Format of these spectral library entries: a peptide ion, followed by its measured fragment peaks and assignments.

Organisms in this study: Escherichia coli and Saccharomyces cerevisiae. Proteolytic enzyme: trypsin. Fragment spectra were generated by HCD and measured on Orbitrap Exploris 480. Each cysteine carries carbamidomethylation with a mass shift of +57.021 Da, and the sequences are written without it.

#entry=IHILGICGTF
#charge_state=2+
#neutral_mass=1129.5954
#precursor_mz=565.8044
      mass  Abundance assignment
================================
   120.081        874 F immonium
   129.102         54
   131.082        137 GT-CO internal
   133.043        375 C(cam) immonium
   143.118         46
   159.077        188 GT internal
   159.092        102
   166.061        267
   166.086        999         y1
   170.060         57
   175.119         42
   185.165         51
   218.060         91 CG internal
   219.337         36
   223.156        186         a2
   227.384         48
   228.133         69
   234.124        156
   242.150         63
   249.123        129     y2-H2O
   251.150        926         b2
   267.134        299         y2
   273.100         86
   284.198         70 ILG internal
   291.114         55
   301.097         76 CGT-H2O internal
   306.145        176     y3-H2O
   310.215         56
   319.107        279 CGT internal
   331.142         52 GIC internal
   338.206         61
   358.728         45
   359.234         47
   364.234        583         b3
   421.256        142 HILG internal
   449.152         47
   449.249         63
   466.173        290     y4-H2O
   472.243         49
   477.317        126         b4
   500.256        105 y9-H2O(2+)
   506.346        105         a5
   534.340        578         b5
   556.805         44 precursor-H2O(2+)
   603.369         64
   619.426        133         a6
   647.424        477         b6
   686.428         53
   694.371         78
   749.364         46     y7-H2O
   751.390         56
   807.456         72         b7
   846.418         45
   852.438         45
   862.450         55     y8-H2O
   864.475        135         b8
   943.463         44
   947.513         51     b9-H2O
//
Confidence: near certain, 99%

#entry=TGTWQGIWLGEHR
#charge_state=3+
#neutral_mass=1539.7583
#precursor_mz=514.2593
      mass  Abundance assignment
================================
   120.081         56
   129.066         41
   130.065        169
   131.082        139         a2
   132.082         64
   143.118         75
   158.093         33     y1-NH3
   159.076        229         b2
   159.092        999 W immonium
   170.061         77
   175.119        218         y1
   186.088         60 QG internal
   187.087        139
   200.143         28
   202.108         31
   204.113         51
   214.118         45
   227.391         28
   249.626         33     y4(2+)
   252.145         33
   255.150         33
   260.142         58 TW-CO internal
   270.124         29 TW-H2O internal
   272.175         85 IW-CO internal
   288.136         48 TW internal
   295.149         31     y2-NH3
   298.119         48
   299.175         39
   300.171         29 IW internal
   306.166         77     y5(2+)
   312.178        333         y2
   315.146         99 WQ internal
   327.146         34
   372.168         47 WQG internal
   390.694        139 y6-NH3(2+)
   399.206         47     y6(2+)
   428.191         47     b4-H2O
   429.189         27
   440.226         40
   441.219         37         y3
   457.257         30
   468.222         32
   481.216         62     y4-NH3
   491.187         52
   498.242        868         y4
   539.279         64 y9-H2O(2+)
   539.781         64 y9-NH3(2+)
   596.251         43
   611.326        490         y5
   613.275         63     b6-H2O
   631.286         35         b6
   682.342         32
   698.357         26
   726.358         97     b7-H2O
   744.374         27         b7
   780.396         31
   797.406        555         y6
   910.477         49         y7
   912.472         30
   913.444         26
   967.508        226         y8
  1078.545         35     y9-NH3
  1095.565         66         y9
  1096.582         29
//
Confidence: near certain, 99%